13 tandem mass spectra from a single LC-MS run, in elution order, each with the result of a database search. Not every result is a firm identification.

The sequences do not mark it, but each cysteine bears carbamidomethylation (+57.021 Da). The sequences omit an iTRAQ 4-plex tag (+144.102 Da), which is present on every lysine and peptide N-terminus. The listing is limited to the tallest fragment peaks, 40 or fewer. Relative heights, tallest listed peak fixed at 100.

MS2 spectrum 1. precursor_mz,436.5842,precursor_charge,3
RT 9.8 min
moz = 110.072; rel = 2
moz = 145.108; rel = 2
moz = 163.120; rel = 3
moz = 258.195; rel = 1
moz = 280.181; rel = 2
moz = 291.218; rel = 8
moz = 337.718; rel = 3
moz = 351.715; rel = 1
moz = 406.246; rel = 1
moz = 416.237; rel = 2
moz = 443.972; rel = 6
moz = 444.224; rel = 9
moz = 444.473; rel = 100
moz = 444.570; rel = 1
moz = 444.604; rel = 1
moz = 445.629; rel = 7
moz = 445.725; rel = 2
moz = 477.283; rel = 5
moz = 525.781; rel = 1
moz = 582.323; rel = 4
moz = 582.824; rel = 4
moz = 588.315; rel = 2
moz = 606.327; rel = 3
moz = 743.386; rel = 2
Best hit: no reliable match
Observed mass: 1306.731 Da

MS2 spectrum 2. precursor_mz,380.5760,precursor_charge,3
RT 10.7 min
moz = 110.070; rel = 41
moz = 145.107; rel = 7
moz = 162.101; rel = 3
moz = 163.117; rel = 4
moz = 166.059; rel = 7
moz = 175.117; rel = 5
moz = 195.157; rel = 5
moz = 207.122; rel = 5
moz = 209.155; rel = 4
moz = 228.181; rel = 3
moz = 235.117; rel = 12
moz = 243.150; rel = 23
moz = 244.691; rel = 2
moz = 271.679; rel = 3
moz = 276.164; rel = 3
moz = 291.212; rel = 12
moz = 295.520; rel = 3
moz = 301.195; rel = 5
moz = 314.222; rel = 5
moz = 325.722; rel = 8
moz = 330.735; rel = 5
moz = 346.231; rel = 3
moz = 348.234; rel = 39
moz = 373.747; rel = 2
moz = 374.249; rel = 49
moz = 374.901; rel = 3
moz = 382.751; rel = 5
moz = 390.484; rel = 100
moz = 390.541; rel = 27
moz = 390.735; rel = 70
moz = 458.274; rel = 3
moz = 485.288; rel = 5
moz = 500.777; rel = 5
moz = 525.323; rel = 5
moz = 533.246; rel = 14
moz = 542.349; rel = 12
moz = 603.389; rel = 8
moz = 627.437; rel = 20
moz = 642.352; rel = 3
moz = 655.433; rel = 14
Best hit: RALGLHGK
Confidence: very low
Observed mass: 1138.706 Da
Assigned peaks: 110.070 imm H, 145.107 whole tag, 243.150 y3^2, 271.679 b4^2, 291.212 y1, 348.234 y2, 374.901 prec-NH3^3, 485.288 y3, 525.323 b4-NH3, 542.349 b4, 627.437 a5, 655.433 b5

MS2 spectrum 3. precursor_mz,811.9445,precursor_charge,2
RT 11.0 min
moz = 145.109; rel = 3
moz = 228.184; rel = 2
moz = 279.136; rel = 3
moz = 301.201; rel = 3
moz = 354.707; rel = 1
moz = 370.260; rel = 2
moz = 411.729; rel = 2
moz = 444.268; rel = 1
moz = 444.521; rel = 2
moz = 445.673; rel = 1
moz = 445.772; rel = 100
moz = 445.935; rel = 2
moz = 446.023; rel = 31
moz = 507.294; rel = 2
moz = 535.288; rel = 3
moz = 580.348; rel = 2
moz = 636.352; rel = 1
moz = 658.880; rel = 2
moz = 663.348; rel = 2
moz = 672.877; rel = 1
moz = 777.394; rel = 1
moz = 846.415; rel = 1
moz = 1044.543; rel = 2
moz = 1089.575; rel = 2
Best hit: none found
Observed mass: 1621.874 Da

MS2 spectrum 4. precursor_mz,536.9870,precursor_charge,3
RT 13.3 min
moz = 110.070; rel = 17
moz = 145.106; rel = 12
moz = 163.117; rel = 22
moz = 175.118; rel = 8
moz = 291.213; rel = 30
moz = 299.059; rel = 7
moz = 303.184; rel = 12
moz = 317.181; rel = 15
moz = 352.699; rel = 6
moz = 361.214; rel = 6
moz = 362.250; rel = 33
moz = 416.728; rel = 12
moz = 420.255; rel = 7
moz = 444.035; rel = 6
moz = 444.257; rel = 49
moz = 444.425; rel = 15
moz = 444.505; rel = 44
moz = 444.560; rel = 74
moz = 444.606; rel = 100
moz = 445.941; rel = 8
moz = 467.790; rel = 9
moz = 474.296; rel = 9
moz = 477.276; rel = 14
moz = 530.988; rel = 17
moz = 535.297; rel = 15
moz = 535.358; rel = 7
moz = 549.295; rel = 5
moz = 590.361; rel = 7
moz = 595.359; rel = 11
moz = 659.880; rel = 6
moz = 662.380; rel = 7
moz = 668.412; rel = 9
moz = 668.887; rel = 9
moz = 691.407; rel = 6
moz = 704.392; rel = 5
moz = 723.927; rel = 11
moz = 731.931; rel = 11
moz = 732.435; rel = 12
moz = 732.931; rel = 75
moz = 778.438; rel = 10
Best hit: EKEKLEEK
Confidence: high
Intensity explained: 16%
Taxon: Homo sapiens
Observed mass: 1607.939 Da
Assigned peaks: 291.213 y1, 420.255 y2, 445.941 y7^3, 467.790 y5^2, 474.296 b4^2, 530.988 prec-H2O^3, 549.295 y3, 595.359 b6^2, 659.880 b7^2, 662.380 y4, 668.412 y7^2

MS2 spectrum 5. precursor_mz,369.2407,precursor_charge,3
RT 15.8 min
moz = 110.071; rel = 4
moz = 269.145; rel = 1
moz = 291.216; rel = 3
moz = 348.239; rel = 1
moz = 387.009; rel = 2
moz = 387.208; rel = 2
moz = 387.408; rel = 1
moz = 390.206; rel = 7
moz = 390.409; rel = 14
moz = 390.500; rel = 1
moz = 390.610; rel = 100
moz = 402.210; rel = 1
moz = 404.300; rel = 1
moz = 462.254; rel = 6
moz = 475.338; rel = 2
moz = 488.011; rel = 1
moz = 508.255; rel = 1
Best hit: VHHLALK
Confidence: low
Observed mass: 1104.700 Da
Assigned peaks: 110.071 imm H, 291.216 y1, 404.300 y2, 475.338 y3

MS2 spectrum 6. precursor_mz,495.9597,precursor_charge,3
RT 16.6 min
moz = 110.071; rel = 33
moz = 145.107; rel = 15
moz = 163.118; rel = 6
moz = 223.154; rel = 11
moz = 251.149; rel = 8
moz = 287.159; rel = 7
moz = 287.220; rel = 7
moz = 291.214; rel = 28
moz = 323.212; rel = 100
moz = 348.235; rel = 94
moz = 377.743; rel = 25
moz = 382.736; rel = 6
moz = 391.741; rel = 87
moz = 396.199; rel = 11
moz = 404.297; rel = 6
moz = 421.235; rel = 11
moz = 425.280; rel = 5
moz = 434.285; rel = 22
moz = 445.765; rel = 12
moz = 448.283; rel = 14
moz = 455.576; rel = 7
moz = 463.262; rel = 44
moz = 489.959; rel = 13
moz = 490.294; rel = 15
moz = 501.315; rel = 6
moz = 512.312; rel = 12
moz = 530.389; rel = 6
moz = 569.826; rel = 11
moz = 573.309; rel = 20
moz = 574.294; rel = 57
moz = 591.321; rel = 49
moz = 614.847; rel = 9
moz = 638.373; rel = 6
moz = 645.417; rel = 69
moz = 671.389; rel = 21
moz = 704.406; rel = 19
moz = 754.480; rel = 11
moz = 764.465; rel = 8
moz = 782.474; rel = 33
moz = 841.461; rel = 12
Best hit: no peptide assigned
Observed mass: 1484.857 Da

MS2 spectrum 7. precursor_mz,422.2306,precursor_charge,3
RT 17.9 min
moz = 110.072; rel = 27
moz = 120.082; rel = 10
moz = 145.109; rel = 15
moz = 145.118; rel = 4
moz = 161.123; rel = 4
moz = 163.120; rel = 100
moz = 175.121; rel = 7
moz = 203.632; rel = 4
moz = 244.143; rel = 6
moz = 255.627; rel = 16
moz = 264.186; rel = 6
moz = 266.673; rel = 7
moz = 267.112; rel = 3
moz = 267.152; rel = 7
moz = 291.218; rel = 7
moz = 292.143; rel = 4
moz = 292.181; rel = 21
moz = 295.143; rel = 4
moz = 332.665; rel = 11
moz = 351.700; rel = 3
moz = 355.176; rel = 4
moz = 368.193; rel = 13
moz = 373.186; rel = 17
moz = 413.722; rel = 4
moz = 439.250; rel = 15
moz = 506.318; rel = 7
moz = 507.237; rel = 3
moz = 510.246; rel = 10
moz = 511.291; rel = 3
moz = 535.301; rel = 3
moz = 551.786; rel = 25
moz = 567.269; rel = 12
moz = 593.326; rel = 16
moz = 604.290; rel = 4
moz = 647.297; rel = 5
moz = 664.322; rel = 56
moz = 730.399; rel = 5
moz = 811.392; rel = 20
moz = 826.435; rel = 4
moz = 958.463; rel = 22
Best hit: not identified
Observed mass: 1263.670 Da

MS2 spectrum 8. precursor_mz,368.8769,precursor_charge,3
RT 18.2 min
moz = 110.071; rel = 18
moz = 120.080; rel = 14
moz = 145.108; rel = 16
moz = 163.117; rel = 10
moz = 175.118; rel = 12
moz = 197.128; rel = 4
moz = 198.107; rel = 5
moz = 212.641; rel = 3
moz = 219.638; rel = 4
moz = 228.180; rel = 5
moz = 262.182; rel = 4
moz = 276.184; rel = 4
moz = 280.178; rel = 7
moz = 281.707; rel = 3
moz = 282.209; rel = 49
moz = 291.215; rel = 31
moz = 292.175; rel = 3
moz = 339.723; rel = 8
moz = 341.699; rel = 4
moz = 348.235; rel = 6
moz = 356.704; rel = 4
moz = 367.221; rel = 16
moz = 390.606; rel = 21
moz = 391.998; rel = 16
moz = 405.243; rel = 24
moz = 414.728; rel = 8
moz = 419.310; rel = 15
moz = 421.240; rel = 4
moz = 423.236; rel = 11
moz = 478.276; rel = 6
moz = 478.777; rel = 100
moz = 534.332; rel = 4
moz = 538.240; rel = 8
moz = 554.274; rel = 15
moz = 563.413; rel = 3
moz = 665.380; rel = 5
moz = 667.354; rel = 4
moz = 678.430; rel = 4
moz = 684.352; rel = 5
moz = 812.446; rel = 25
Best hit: RHLMFTR
Confidence: low
Observed mass: 1103.609 Da
Assigned peaks: 110.071 imm H, 120.080 imm F, 145.108 whole tag, 175.118 y1, 219.638 b2^2, 276.184 b3^2, 341.699 b4^2, 421.240 b2-NH3, 423.236 y3, 534.332 b3-NH3, 554.274 y4, 667.354 y5

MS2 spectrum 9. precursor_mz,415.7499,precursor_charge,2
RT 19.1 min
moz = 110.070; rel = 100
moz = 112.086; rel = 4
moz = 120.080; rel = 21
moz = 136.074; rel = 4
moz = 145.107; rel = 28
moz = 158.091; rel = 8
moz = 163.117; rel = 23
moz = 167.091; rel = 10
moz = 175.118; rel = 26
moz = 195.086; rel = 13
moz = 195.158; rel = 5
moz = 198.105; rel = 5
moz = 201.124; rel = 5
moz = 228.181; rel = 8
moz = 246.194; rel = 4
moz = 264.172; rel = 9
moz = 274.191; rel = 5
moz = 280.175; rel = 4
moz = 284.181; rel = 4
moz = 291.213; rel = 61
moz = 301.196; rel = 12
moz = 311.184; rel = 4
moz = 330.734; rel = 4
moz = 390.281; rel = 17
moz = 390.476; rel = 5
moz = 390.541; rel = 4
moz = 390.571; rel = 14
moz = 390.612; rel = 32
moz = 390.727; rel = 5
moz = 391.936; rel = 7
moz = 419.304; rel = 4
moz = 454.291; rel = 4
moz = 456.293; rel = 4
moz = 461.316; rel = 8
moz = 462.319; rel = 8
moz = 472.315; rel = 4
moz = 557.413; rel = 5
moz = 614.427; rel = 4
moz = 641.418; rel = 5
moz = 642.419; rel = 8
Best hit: no confident match
Observed mass: 829.485 Da

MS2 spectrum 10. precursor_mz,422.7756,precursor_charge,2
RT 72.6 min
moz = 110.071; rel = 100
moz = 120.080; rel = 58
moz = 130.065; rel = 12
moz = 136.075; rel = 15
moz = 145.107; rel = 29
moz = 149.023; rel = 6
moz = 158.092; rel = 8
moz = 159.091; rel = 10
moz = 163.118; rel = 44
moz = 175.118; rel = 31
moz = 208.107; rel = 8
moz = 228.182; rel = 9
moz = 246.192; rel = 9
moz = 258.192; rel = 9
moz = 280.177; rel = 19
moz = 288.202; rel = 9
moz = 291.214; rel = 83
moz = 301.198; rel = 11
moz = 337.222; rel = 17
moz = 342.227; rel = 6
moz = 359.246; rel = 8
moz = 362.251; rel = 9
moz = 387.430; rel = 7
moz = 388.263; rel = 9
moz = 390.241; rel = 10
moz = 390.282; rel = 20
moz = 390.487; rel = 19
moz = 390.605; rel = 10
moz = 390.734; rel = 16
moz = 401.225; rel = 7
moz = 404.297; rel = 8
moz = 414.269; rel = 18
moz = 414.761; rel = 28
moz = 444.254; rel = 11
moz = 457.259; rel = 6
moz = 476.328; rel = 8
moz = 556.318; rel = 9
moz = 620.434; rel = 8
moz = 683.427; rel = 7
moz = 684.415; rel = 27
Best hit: unassigned
Observed mass: 843.537 Da

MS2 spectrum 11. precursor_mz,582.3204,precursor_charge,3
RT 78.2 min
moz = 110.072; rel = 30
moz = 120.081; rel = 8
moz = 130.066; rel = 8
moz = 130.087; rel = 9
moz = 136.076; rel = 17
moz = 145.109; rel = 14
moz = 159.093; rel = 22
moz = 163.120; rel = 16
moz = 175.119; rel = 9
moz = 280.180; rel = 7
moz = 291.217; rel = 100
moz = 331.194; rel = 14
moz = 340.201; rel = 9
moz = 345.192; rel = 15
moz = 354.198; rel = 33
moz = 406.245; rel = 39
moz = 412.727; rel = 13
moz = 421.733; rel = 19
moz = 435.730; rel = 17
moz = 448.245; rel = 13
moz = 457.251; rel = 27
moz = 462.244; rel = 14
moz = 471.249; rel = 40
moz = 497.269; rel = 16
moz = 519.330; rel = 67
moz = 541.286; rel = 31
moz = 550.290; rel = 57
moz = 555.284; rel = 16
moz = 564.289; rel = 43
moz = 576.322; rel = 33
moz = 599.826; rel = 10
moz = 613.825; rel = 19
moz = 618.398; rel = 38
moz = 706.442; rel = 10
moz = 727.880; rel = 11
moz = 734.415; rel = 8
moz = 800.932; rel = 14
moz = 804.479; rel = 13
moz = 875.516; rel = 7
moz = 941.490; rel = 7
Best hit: unknown
Observed mass: 1743.939 Da

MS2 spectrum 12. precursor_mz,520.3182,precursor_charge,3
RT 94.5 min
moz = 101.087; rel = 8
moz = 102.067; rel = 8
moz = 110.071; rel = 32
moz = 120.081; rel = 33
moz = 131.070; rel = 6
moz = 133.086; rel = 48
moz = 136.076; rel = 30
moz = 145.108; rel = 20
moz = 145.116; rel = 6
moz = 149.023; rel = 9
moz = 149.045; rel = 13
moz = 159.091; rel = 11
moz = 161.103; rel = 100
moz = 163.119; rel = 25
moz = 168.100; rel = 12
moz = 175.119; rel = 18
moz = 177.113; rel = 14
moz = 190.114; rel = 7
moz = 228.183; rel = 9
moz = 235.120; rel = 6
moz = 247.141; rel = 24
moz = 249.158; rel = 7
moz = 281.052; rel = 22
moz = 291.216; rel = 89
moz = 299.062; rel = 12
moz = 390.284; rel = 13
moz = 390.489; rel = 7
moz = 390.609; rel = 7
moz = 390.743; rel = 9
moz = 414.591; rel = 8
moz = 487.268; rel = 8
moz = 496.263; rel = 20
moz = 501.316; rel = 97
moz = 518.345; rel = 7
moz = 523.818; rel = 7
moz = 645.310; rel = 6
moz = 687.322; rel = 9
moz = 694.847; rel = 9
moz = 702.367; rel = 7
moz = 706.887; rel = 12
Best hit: not identified
Observed mass: 1557.933 Da

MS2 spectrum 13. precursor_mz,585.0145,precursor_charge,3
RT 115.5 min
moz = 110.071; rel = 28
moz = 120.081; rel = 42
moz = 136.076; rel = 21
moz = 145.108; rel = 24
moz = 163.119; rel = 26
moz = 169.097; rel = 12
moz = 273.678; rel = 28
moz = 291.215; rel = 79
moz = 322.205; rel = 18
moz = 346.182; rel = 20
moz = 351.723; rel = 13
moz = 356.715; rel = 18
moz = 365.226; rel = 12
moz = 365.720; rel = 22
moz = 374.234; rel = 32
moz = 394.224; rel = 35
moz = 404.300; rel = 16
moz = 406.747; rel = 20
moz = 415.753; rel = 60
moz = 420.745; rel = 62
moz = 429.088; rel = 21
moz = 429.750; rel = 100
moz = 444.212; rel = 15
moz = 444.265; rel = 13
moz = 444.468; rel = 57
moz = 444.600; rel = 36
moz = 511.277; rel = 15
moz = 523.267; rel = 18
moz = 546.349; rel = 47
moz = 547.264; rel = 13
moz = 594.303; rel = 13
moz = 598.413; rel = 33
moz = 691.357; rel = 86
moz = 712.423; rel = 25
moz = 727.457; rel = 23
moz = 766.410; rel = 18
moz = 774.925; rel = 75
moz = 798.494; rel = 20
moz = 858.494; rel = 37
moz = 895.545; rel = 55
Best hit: unknown
Observed mass: 1752.022 Da

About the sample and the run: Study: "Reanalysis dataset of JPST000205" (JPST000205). Sample organism: Homo sapiens. Sample details: strain: HCT116; material: cells; health: colorectal cancer; itraq mix: metastatic clone (116, 117) vs non-metastatic parent clone (114, 115). The digest was prepared with trypsin. Mass spectrometer: LTQ Orbitrap Velos.